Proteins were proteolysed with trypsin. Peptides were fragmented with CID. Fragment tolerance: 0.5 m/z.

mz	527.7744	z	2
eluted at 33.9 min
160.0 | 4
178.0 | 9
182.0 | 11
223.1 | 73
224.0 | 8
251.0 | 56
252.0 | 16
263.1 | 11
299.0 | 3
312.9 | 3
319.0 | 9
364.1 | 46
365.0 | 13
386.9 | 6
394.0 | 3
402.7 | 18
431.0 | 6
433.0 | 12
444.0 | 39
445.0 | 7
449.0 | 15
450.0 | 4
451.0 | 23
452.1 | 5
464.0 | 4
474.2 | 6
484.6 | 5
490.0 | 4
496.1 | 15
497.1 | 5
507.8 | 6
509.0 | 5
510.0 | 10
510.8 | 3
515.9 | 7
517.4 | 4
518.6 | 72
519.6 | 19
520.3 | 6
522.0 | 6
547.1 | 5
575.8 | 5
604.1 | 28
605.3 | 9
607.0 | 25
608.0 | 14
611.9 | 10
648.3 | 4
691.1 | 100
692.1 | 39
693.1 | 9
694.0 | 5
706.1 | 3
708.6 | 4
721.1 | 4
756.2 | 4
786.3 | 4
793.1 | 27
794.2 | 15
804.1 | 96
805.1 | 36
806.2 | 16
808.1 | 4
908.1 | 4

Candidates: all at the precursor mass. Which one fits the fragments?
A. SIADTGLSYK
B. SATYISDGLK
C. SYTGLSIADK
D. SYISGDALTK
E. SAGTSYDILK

D, which is SYISGDALTK. In terms of matched b and y ions, the counts are 4 for A, 4 for B, 7 for C, 12 for D and 3 for E.

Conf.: near certain
Explained peaks: y5 547.1, y6 604.1, y7 691.1, y8 804.1, y8++ 402.7, b2 251.0, b3 364.1, b4 451.0, y8-H2O 786.3, b4-H2O 433.0, b5-H2O 490.0, a2 223.1, parent-H2O++ 518.6, b3 13C 365.0, b4 13C 452.1, y6 13C 605.3, y7 13C 692.1, y8 13C 805.1